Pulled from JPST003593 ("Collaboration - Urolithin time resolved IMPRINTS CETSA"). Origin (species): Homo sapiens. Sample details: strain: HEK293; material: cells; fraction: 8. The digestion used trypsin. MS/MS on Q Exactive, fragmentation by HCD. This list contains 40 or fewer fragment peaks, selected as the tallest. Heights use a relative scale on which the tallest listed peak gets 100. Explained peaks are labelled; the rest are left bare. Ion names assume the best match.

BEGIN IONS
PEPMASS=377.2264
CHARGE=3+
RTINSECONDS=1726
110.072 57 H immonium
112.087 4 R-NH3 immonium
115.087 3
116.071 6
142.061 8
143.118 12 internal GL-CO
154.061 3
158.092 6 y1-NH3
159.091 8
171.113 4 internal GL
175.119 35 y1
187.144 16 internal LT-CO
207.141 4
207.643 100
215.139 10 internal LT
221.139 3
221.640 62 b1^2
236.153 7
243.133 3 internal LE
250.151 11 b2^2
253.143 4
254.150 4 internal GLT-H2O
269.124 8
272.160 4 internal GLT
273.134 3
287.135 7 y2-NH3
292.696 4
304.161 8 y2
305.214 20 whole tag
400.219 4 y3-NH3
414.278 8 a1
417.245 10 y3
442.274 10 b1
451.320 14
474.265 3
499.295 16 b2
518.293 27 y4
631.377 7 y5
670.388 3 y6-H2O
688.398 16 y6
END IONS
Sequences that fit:
* (tmtpro)-HGLTLER | 99%
Modifications: a TMTpro tag on the N-terminus
Calculated monoisotopic mass: 1128.6576 Da
Mass error: -0.2 ppm
Explained intensity: 67%
Bonds covered: 6 of 6
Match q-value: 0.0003
Protein match: Enhancer of mRNA-decapping protein 3 (EDC3, Q96F86)
Residues: 297-303
Organism: Homo sapiens
Measured neutral mass: 1128.657 Da
Order not fixed by the main ion series: none